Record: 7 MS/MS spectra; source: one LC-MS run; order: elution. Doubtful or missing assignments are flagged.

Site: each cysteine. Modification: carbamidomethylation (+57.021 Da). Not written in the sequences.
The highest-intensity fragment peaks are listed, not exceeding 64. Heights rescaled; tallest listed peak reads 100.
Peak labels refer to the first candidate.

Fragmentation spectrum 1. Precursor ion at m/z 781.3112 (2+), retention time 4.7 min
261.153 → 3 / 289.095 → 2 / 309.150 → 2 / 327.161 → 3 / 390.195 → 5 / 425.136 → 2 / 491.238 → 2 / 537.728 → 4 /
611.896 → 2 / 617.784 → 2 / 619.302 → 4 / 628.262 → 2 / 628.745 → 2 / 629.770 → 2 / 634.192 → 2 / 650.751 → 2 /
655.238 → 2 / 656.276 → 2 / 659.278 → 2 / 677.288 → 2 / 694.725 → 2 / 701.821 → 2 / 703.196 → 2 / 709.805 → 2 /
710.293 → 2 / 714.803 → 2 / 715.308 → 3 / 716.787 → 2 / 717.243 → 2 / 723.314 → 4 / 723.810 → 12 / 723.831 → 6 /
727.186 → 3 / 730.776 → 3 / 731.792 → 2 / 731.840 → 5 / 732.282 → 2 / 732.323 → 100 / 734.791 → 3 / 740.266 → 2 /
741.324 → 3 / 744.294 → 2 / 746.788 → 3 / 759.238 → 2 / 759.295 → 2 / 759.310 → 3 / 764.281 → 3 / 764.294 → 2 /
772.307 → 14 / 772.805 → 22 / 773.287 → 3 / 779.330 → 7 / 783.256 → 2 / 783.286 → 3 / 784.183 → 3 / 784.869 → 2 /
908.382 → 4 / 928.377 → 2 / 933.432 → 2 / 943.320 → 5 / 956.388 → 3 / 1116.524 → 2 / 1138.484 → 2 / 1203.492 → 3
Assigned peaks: y2 +NK 261.15, y3 +E 390.20, y4 +T 491.24, y5 +Q 619.30, y6 +C 779.33, b3 +KES[Phospho] 425.14, b5 +ET 655.24, b6 +Q 783.29, b7 +C 943.32, b3-H3PO4 327.16, b9-H3PO4++ 537.73, b10-H3PO4 1203.49, b11-H3PO4++ 659.28, prec-H3PO4++ 732.32, prec-H2O++ 772.31, prec-NH3++ 772.81, int QC 289.10
Best hit: KES[Phospho]ETQCQTENK (90%); or KESET[Phospho]QCQTENK (10%)
The fragments leave the site open.
Calculated monoisotopic mass: 1560.6127 Da; Precursor error: -3.1 ppm; Bond coverage: 7 of 11; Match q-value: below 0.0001; Organism: Homo sapiens; Order taken from the database: K1-S3, E4-T5, N11-K12

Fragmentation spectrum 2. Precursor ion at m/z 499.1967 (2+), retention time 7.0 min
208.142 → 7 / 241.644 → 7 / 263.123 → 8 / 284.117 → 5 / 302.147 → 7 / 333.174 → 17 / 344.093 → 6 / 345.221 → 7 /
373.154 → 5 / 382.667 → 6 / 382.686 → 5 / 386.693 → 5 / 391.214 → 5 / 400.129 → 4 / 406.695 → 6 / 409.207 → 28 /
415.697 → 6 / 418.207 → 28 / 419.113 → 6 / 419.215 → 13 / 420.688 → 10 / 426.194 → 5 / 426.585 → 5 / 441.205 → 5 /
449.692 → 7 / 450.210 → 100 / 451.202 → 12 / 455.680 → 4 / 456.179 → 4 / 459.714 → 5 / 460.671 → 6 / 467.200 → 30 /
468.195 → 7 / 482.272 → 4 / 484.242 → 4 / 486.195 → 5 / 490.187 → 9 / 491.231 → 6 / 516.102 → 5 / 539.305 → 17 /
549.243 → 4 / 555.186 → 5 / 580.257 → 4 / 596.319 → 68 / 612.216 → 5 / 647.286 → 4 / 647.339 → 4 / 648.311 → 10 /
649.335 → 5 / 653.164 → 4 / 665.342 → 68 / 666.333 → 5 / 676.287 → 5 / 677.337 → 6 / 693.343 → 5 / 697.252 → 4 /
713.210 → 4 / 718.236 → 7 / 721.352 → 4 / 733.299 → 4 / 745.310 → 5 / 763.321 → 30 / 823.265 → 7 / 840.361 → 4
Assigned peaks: y3 +GLR 345.22, y4 +H 482.27, y4++ 241.64, y5 +G 539.31, y6 +G 596.32, y7 +S[Phospho] 763.32, y8++ +M[Oxidation] 455.68, b5 516.10, b6 +H 653.16, b8 +GL 823.27, y7-H3PO4 665.34, y7-H2O 745.31, y7-H3PO4++ 333.17, y7-H2O++ 373.15, y8-H3PO4++ 406.70, b6-H3PO4 555.19, b7-H3PO4 612.22, prec-H3PO4++ 450.21, prec-CH4SO++ 467.20, prec-H2O++ 490.19, y8++ iso1 456.18
Best hit: SM[Oxidation]S[Phospho]GGHGLR (99%)
Calculated monoisotopic mass: 996.3848 Da; Precursor error: -6.0 ppm; Bond coverage: 7 of 8; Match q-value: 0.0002; Organism: Homo sapiens; Order taken from the database: G7-L8

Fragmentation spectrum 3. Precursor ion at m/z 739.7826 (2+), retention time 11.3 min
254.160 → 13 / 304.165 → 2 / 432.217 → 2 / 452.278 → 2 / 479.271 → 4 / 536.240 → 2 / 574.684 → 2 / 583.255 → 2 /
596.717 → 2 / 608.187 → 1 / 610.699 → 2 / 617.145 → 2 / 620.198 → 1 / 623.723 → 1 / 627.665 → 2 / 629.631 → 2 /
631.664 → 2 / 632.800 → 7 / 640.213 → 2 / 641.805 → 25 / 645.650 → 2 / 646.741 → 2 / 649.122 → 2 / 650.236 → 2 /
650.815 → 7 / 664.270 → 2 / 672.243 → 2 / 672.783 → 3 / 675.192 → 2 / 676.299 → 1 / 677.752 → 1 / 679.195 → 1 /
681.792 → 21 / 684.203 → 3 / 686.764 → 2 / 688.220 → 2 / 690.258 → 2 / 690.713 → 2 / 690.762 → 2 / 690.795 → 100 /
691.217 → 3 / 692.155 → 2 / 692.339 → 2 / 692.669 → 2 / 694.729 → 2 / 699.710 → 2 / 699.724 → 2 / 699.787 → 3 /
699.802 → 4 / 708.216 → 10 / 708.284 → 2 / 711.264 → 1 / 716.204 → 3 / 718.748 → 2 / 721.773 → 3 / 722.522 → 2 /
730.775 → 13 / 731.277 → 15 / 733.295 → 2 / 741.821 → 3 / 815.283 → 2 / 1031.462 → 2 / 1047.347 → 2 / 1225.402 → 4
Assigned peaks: y3 +QER 432.22, y6 +S[Phospho]TD 815.28, y10 1225.40, b2 +RP 254.16, b6 664.27, b9 +S[Phospho]TD 1047.35, b5-H3PO4 479.27, b7-H3PO4 733.30, prec-H3PO4++ 690.80, prec-H2O++ 730.78, prec-NH3++ 731.28
Best hit: RPGS[Phospho]VSS[Phospho]TDQER (70%); or RPGSVS[Phospho]S[Phospho]TDQER (15%); or RPGS[Phospho]VSST[Phospho]DQER (10%)
The fragments leave the site open.
Organism: Homo sapiens

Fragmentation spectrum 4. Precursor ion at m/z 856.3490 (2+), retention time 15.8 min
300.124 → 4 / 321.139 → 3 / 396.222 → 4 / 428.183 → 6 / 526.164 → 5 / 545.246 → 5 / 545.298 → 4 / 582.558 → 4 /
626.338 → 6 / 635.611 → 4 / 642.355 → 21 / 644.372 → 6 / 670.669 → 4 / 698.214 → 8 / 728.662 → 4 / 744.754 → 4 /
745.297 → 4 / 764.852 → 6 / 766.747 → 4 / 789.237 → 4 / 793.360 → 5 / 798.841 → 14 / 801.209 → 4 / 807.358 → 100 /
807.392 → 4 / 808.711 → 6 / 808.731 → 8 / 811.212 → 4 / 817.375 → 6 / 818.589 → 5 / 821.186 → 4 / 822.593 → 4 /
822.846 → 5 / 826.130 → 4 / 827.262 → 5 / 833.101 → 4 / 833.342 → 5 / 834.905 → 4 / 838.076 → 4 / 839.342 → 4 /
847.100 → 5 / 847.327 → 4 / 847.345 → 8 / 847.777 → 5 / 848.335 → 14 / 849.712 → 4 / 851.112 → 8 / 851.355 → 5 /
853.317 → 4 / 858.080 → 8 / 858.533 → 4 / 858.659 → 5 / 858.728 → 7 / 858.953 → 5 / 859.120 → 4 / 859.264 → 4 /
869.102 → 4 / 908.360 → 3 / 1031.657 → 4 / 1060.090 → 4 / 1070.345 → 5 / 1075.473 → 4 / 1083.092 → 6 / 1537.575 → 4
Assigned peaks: y4 545.30, y5 +P 642.36, b4 526.16, b6 +GD 698.21, b7 +E 827.26, b9 +NE 1070.35, b13 1537.58, b4-H3PO4 428.18, prec-H3PO4++ 807.36, prec-H2O++ 847.35
Best hit: SRDS[Phospho]GDENEPIQER (75%); or S[Phospho]RDSGDENEPIQER (15%)
The fragments leave the site open.
Organism: Homo sapiens

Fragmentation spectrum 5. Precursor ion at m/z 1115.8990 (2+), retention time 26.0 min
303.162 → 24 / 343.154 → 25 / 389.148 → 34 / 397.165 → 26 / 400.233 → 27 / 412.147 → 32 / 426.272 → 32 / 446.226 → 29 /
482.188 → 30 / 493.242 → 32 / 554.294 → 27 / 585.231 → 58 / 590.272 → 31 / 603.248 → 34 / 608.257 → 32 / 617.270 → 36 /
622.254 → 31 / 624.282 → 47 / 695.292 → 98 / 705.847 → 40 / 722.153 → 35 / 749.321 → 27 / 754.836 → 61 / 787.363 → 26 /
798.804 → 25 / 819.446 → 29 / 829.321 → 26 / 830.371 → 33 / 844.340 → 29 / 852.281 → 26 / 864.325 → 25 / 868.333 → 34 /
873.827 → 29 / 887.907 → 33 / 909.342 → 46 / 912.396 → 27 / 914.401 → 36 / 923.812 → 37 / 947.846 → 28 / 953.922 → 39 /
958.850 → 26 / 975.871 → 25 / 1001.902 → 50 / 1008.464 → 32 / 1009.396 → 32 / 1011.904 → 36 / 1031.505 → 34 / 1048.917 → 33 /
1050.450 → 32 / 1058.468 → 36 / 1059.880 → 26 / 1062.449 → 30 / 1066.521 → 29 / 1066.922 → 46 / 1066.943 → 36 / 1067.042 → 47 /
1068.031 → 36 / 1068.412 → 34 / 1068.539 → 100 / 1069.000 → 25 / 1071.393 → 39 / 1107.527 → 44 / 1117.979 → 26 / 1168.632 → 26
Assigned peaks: y5 493.24, y6 +D 608.26, y7 +S 695.29, b8 749.32, b9 +D 864.33, y18-H3PO4++ 873.83, y19-H3PO4++ 909.34, b6-H2O 603.25, prec-H3PO4++ 1066.92
Best hit: ESVASM[Oxidation]GADS[Phospho]GDDFASDGSSSR (75%); or ESVASM[Oxidation]GADSGDDFAS[Phospho]DGSSSR (10%); or ESVAS[Phospho]M[Oxidation]GADSGDDFASDGSSSR (5%)
The fragments leave the site open.
Organism: Homo sapiens

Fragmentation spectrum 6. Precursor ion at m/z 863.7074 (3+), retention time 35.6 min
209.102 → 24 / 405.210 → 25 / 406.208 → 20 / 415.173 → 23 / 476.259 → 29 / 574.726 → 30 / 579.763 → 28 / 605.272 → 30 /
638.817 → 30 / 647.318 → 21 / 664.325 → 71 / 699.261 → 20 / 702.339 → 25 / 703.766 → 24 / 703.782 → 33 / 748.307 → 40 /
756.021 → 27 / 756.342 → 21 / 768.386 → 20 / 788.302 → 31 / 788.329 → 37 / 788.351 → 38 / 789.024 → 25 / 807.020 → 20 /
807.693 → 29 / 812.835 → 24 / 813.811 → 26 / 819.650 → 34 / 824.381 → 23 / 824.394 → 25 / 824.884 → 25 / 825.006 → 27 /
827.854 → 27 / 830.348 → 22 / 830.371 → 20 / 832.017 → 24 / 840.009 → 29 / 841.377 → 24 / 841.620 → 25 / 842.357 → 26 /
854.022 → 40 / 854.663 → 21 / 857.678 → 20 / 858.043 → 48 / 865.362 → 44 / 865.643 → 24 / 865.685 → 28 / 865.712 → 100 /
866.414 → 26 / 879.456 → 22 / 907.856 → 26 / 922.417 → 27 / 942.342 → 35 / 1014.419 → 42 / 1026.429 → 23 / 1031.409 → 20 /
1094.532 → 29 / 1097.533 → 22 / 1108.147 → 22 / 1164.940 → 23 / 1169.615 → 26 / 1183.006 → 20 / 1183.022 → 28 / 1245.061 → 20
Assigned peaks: y3 +ETR 405.21, y6 +TSA 664.33, y10 1094.53, y12++ +QA 647.32, y15++ +PEQ 824.39, b6 699.26, b8 +DQ 942.34, b13++ 748.31, y12-NH3++ 638.82, y13-H2O++ 702.34, b12-H2O++ 703.77, prec-NH3+++ 858.04
Best hit: EPHS[Phospho]PADQPEQQAESTLTSAETR (90%)
Calculated monoisotopic mass: 2588.1028 Da; Precursor error: -0.9 ppm; Bond coverage: 6 of 22; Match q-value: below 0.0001; Organism: Homo sapiens; Order taken from the database: E1-A6, D7-Q8, P9-Q11, Q12-A13, E14-L17, T18-A20, E21-R23

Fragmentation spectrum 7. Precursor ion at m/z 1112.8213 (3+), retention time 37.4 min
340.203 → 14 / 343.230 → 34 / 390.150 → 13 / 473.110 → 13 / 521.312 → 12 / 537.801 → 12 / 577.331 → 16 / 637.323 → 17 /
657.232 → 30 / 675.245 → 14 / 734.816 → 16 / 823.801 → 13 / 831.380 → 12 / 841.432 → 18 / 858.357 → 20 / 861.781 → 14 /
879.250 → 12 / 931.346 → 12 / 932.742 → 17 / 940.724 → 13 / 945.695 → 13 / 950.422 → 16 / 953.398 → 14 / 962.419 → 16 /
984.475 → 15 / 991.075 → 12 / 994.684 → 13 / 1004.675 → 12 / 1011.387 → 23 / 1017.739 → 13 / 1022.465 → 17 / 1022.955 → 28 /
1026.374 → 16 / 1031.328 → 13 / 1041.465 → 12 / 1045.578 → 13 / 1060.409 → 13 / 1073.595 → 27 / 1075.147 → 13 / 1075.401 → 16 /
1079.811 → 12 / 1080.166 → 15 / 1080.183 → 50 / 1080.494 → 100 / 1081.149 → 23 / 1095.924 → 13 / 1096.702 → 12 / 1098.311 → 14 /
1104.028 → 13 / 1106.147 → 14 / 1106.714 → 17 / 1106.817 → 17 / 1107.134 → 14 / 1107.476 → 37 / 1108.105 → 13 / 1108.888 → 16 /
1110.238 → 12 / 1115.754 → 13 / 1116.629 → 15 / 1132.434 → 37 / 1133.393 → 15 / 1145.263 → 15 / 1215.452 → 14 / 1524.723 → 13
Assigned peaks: y3 +PVK 343.23, y5 +YA 577.33, y10 1073.60, b8 1011.39, b19++ 1132.43, prec-H3PO4+++ 1080.17, prec-H2O+++ 1106.82, prec-NH3+++ 1107.13, prec-NH3+++ iso1 1107.48
Best hit: DTQS[Phospho]EDRVELDSQSPHDEDPQAVTYAPVK (25%); or DTQSEDRVELDSQS[Phospho]PHDEDPQAVTYAPVK (20%); or DT[Phospho]QSEDRVELDSQSPHDEDPQAVTYAPVK (10%); or DTQSEDRVELDS[Phospho]QSPHDEDPQAVTYAPVK (5%)
The fragments leave the site open.

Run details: The sample was taken from Homo sapiens. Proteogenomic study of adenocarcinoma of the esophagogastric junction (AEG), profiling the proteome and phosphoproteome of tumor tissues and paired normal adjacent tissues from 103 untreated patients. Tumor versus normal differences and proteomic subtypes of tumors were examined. enzyme=trypsin. Instrument of acquisition: autoflex.